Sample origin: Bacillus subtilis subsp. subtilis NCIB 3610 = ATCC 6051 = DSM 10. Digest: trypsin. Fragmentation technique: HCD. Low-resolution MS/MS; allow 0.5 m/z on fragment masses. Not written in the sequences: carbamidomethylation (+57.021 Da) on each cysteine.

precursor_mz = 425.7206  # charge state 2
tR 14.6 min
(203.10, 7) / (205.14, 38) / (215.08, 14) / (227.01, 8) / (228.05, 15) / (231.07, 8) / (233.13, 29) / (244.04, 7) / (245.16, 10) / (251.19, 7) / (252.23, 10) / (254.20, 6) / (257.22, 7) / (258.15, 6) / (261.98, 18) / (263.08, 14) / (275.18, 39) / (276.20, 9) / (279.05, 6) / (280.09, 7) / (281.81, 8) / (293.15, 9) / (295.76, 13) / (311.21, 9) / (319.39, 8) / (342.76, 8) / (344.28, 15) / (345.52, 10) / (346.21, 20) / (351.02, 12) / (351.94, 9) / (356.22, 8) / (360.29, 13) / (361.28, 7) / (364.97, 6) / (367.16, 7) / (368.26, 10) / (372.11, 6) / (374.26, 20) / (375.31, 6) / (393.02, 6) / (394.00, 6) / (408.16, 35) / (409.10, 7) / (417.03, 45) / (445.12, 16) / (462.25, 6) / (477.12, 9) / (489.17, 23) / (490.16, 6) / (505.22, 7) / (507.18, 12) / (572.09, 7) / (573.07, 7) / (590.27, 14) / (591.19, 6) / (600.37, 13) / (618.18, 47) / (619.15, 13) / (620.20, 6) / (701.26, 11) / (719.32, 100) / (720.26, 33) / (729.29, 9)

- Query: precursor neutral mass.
  That works out to 849.427 Da: (m/z − 1.00728) × 2.

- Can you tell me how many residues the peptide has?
  Its length is 7 residues.

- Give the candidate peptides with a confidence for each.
  MTEDVKK (very high)

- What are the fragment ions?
  719.32 y6, 618.18 y5, 417.03 precursor-18^2, 275.18 y2, 205.14 a2, 720.26 y6 13C, 233.13 b2, 489.17 y4, 374.26 y3, 215.08 b2-18, 619.15 y5 13C, 360.29 y6^2, 245.16 y4^2, 477.12 b4, 356.22 y3-18, 257.22 y2-18, 375.31 y3 13C, 490.16 y4 13C

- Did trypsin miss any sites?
  1 (after K6).

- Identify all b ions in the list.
  b2 and b4.

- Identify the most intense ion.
  m/z 719.32 represents y6, namely the last 6 residues (TEDVKK), charge 1+.

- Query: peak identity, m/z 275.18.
  m/z 275.18 is identified as y2, representing the last 2 residues (KK), charge 1+.